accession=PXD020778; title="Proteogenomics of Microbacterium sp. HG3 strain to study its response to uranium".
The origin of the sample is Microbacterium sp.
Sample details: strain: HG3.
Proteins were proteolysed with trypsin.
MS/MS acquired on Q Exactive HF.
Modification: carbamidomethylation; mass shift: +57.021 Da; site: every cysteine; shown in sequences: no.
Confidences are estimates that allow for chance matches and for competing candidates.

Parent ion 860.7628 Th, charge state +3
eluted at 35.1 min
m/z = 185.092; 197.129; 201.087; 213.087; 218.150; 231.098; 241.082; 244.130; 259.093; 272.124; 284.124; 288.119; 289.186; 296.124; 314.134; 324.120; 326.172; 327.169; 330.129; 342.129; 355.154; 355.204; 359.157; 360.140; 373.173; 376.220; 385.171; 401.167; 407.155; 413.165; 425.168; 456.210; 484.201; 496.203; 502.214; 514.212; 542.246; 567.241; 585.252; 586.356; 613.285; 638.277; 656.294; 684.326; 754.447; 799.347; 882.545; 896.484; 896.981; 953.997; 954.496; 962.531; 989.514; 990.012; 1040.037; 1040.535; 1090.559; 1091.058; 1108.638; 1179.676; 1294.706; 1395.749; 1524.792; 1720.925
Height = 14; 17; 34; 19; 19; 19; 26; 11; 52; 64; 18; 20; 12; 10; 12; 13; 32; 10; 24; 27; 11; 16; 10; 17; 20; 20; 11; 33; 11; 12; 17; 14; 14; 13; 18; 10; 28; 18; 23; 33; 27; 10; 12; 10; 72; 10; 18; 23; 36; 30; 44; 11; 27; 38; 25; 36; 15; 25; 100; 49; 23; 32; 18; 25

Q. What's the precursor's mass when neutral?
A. From (m/z − 1.00728) × 3 we get 2579.267 Da.

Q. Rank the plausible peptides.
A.
* AAEETTADAPVETDAPEKPAPLSAAK: 0.99

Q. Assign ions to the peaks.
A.
218.150: y2
289.186: y3
376.220: y4
586.356: y6
754.447: y8
882.545: y9
1108.638: y11
1179.676: y12
1294.706: y13
1395.749: y14
1524.792: y15
1720.925: y17
896.484: y18^2+
953.997: y19^2+
989.514: y20^2+
1040.037: y21^2+
1090.559: y22^2+
272.124: b3
401.167: b4
502.214: b5
484.201: b5-18
585.252: b6-18
656.294: b7-18
244.130: a3
373.173: a4
197.129: internal PV
201.087: internal AE
213.087: internal ET-18
231.098: internal ET
241.082: internal EE-18
259.093: internal EE
284.124: internal DAP
288.119: internal TAD
326.172: internal PVE
330.129: internal AEE
342.129: internal EET-18
359.157: internal TADA
360.140: internal EET
385.171: internal TDAP
413.165: internal DAPE
542.246: internal PVETD
613.285: internal PVETDA
896.981: y18^2+ M+1
954.496: y19^2+ M+1
990.012: y20^2+ M+1
1040.535: y21^2+ M+1
1091.058: y22^2+ M+1

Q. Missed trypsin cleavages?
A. The peptide contains none.

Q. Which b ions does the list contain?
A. b3, b4 and b5.

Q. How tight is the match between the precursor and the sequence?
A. Calc. m/z 860.7607, error +2.4 ppm.

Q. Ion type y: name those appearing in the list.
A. y2, y3, y4, y6, y8, y9, y11, y12, y13, y14, y15, y17, y18, y19, y20, y21 and y22.